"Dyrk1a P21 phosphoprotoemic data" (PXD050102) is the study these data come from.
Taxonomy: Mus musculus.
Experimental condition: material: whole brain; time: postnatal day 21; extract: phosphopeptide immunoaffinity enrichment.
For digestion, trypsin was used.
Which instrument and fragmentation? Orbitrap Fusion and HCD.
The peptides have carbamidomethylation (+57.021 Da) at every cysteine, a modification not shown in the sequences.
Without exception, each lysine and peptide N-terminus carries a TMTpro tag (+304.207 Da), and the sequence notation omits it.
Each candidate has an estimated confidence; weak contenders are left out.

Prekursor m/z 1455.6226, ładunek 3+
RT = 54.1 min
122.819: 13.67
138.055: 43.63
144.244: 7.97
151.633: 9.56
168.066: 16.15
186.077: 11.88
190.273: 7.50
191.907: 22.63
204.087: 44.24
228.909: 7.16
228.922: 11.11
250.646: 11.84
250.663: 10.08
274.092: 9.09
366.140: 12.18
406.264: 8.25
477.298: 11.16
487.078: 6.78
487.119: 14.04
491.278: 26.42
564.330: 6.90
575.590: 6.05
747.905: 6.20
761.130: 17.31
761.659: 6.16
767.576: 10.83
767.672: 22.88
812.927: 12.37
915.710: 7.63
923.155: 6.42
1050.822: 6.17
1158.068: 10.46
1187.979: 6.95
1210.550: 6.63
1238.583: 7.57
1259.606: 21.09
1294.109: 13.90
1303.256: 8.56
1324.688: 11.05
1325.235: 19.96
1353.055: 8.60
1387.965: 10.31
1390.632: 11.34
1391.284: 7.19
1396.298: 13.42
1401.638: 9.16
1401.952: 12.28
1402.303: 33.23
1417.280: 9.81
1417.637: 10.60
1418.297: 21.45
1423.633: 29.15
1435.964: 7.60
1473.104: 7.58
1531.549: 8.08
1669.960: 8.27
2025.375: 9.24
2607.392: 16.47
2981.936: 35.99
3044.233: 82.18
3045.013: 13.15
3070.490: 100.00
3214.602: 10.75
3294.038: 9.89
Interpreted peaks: 406.264 (b1); 477.298 (b2); 564.330 (b3); 812.927 (b14²⁺); 1158.068 (b20²⁺); 1324.688 (b11); 1401.638 (b25-H3PO4²⁺)
ID: TASLTSASSVDGSRPQPCAHSDS[+79.9663]SEGM[+15.9949]GQVNHTMEVSC [outside chance]; else TASLTSASSVDGSRPQPCAHS[+79.9663]DSSEGMGQVNHTM[+15.9949]EVSC [outside chance]; else TASLTSASSVDGSRPQPCAHSDSS[+79.9663]EGM[+15.9949]GQVNHTMEVSC [outside chance]; else TASLTSASSVDGSRPQPCAHS[+79.9663]DSSEGM[+15.9949]GQVNHTMEVSC [outside chance]
Neutral mass: 4363.846 Da